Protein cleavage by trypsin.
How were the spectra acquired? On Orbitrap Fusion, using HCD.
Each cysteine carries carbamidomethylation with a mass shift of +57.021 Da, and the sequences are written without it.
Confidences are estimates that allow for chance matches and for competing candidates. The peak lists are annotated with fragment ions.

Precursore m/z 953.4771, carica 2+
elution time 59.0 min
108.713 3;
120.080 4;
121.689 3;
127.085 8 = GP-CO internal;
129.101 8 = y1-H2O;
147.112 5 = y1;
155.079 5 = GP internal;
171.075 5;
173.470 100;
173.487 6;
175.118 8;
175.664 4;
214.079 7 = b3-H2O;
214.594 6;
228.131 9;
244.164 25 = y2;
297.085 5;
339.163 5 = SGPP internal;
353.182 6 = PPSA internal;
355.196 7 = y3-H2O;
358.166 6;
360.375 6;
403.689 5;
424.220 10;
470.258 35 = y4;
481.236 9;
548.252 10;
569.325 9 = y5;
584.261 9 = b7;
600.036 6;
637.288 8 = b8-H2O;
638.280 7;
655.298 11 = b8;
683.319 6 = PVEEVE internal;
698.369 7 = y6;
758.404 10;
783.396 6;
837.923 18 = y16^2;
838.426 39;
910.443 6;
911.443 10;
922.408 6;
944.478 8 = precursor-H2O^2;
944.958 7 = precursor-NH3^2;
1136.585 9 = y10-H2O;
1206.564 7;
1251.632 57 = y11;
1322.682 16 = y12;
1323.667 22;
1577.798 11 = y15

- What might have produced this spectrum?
  SSGPPSAAPVEEVEVPEPK (prob. 99%)

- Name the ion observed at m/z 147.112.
  m/z 147.112 corresponds to y1, i.e. the last residue (K), charge 1+.

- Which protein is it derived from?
  CDV3-like protein (H4Q32_020330, A0ABQ8LEH6), residues 125 to 143 (not unique: other genes encoding it, 1).